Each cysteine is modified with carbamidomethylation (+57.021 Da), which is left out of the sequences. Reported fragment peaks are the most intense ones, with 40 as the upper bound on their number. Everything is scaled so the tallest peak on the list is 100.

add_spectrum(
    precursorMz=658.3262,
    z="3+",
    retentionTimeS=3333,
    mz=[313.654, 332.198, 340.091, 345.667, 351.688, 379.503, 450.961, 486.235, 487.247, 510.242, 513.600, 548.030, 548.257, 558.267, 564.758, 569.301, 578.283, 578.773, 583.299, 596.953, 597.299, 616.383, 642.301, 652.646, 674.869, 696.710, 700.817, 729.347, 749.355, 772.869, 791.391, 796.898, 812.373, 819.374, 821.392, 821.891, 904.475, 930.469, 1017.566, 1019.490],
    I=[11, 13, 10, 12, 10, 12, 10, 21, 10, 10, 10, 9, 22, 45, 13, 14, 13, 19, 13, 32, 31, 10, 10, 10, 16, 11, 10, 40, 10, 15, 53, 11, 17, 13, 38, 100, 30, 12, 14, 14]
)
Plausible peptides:
1) LAFPSPFGHLSEGFSHSR (90%)
Mods: none; Calculated mass: 1971.9591 Da; Error: -1.2 ppm; Intensity explained: 33%; Bonds covered: 9 of 17; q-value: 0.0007; Precursor neutral mass: 1971.957 Da; Residues whose order the peaks leave open: L1-A2, P6-G8, L10-S11, G13-F14, S15-R18
Fragment matches: 332.198 b3+ | 345.667 y6++ | 486.235 y4+ | 510.242 y9++ | 578.773 y10++ | 596.953 y16+++ | 652.646 p-NH3+++ | 729.347 y13++ | 772.869 y14++ | 812.373 y15-H2O++ | 819.374 y7+ | 821.392 y15++ | 1019.490 y9+

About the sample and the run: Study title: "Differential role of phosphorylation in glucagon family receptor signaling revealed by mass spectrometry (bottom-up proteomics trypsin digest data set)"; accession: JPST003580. Species of origin: Homo sapiens. Sample details: strain: FreeStyle 293-F; material: cells; treatment: vehicle (DMSO); time: 10 min. The peptides come from proteins digested with trypsin.